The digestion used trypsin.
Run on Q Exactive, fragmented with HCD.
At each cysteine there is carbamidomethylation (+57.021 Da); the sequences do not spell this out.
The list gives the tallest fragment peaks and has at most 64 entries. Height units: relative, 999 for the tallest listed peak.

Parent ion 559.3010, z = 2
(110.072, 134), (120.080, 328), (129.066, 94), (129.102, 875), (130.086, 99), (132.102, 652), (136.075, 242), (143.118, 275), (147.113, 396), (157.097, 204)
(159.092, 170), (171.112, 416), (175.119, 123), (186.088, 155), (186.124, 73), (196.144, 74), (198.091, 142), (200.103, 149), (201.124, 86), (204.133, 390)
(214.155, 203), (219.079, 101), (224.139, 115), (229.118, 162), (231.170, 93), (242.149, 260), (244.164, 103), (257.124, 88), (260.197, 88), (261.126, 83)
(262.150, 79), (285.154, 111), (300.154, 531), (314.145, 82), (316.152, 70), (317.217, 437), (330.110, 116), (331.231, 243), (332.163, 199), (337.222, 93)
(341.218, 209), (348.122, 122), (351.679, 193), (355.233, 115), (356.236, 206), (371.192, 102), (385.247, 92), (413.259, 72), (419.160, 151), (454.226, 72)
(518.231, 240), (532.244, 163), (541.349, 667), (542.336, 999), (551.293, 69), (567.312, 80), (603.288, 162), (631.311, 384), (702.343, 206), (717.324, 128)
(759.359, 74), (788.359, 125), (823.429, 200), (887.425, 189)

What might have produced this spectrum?
1) VAEAM[+15.9949]LAQGVL, secure, 99%

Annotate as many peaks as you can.
132.102 y1; 143.118 a2; 171.112 b2; 231.170 y2; 257.124 internal AQG; 285.154 internal QGV; 300.154 b3; 330.110 internal EAM[+15.9949]-H2O; 332.163 internal AM[+15.9949]L; 348.122 internal EAM[+15.9949]; 371.192 b4; 419.160 internal AEAM[+15.9949]; 454.226 b5-CH4SO; 518.231 b5; 567.312 b6-CH4SO; 631.311 b6; 702.343 b7; 823.429 b9-CH4SO; 887.425 b9

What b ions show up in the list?
b2, b3, b4, b5, b6, b7 and b9.

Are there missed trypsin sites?
Zero.

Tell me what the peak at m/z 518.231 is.
Peak at m/z 518.231, assigned b5: the first 5 residues (VAEAM), charge 1+.